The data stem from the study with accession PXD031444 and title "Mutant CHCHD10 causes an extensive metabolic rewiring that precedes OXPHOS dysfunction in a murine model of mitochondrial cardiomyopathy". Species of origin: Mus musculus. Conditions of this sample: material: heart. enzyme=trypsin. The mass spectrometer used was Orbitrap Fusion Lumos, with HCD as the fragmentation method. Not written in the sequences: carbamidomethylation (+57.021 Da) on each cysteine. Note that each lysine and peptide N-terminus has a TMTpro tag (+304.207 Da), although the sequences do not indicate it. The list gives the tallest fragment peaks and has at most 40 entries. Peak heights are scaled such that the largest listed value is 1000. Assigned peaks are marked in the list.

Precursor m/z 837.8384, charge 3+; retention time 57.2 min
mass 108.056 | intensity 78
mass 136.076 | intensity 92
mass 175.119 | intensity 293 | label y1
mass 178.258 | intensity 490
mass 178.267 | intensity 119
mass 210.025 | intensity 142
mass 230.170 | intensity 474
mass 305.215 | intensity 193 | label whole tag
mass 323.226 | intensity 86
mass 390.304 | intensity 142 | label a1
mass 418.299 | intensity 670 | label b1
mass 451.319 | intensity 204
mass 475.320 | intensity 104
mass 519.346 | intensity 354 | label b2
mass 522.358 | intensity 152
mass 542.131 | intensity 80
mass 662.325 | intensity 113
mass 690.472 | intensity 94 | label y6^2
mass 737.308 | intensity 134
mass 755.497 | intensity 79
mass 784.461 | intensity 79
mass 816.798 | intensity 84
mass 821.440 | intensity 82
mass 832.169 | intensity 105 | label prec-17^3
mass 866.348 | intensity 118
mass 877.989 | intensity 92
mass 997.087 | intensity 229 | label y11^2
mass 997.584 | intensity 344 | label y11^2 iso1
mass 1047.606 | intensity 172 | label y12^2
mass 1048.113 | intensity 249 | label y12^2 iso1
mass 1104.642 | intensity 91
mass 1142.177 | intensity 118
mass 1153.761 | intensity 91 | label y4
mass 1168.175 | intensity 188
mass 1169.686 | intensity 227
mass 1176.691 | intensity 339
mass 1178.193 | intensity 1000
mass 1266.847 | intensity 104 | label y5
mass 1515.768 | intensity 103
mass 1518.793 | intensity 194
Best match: LTPEEEEILNKKR
Certainty: very high
Alternative assignments: -
Modifications: only the fixed ones | Elemental formula: C93[13C]21H194N22[15N]6O33 | Calculated monoisotopic mass: 2510.4890 Da | Intensity explained: 38% | Cleavages seen: 6 of 12 | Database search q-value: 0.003 | From protein: Small ribosomal subunit protein eS8 (Rps8, P62242) | Order not fixed by the main ion series: P3-E7, N10-K12